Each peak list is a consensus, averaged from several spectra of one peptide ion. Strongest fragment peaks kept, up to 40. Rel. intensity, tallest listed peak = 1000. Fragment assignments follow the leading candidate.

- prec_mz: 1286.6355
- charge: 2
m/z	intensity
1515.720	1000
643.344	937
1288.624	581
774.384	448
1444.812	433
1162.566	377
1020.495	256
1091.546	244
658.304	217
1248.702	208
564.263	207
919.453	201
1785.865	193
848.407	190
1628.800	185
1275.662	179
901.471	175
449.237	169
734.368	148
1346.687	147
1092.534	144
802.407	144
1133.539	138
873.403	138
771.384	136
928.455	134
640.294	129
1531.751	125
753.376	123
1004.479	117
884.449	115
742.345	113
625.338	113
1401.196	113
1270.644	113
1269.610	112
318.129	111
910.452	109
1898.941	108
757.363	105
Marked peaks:
mz,ion
449.24,y4
564.26,y5
734.37,y7
848.41,y8
919.45,y9
1020.50,y10
1091.55,y11
1092.53,y11 isotope
1162.57,y12
1275.66,y13
1346.69,y14
1531.75,y16
Putative peptide: QSPAWLTP[+31.9898]QGQALAATANGIDSNTK
P(correct): 90%
Theoretical neutral mass: 2571.2565 Da
Matched intensity: 27%
Bond coverage: 11 of 24
Order not fixed by the main ion series: Q1-Q9, G10-Q11, G19-I20, S22-K25

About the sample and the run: Derived from Escherichia coli. These are HCD spectra.